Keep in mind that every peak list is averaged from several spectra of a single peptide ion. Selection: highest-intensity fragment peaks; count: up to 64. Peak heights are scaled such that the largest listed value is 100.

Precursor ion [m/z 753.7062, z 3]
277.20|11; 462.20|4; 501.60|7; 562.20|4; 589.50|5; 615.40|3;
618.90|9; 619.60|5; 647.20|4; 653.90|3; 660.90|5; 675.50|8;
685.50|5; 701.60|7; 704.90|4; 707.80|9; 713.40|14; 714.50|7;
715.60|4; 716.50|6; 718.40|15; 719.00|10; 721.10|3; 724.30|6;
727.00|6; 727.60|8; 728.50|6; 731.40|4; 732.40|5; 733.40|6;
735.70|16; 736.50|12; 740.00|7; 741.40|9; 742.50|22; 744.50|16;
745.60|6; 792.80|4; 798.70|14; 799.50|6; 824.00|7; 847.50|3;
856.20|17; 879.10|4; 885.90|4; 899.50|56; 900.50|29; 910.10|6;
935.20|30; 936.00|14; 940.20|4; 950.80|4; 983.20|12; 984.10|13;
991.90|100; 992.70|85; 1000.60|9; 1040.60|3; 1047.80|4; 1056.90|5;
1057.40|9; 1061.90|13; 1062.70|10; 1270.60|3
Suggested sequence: FENASDFVISEGHLPDLVNR
Confidence: very high, 99%
PTMs: none; Intensity explained: 38%; Taxon: Schizosaccharomyces pombe; Residues the ladder does not order: F1-E2, F7-V8, S10-L14, P15-R20
Fragment assignments: 277.20 (b2), 462.20 (b4), 618.90 (y11^2+), 647.20 (b6-17), 675.50 (y12^2+), 713.40 (y6), 714.50 (y6 isotope), 798.70 (y14^2+), 856.20 (y15^2+), 899.50 (y16^2+), 935.20 (y17^2+), 983.20 (y18-18^2+), 991.90 (y18^2+)

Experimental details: Biological source: Schizosaccharomyces pombe. Which fragmentation method? CID. MS2 resolution: low (0.5 m/z tolerance).